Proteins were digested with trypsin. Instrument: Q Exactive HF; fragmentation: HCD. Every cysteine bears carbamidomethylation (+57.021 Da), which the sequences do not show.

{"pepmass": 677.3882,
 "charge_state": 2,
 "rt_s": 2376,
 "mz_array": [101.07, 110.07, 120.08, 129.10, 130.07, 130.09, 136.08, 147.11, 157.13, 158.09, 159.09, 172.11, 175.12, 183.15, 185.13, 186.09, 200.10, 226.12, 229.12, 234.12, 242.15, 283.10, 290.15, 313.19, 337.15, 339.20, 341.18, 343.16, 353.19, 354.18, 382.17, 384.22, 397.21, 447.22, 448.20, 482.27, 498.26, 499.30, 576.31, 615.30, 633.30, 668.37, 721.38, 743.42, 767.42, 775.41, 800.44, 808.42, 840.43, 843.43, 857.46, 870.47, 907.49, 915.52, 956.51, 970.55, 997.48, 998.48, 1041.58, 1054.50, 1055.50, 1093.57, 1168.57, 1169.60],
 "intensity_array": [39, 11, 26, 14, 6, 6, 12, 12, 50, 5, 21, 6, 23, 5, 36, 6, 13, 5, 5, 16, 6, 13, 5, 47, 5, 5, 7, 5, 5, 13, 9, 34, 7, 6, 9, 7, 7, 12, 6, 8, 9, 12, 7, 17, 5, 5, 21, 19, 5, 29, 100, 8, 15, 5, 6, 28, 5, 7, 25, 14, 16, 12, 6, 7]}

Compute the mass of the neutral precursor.
First m/z − 1.00728, then × 2: 1352.762 Da.

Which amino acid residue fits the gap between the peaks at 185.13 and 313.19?
The spacing of 128.06 matches glutamine (Q), whose residue mass is 128.06.

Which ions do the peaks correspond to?
175.12 = y1 +R, 743.42 = y6, 800.44 = y7 +G, 857.46 = y8 +G, 970.55 = y9 +I, 1041.58 = y10 +A, 185.13 = b2 +AL, 313.19 = b3 +Q, 384.22 = b4 +A, 158.09 = y1-NH3, 482.27 = y4-NH3, 840.43 = y8-NH3, 157.13 = a2, 172.11 = int QA-CO, 200.10 = int QA, 226.12 = int PQ, 242.15 = int LQ, 101.07 = immonium Q, 120.08 = immonium F

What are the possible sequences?
ALQAIGGPFPQVR
Confidence: almost certain
Could also be: n/a

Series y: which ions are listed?
y1, y6, y7, y8, y9 and y10.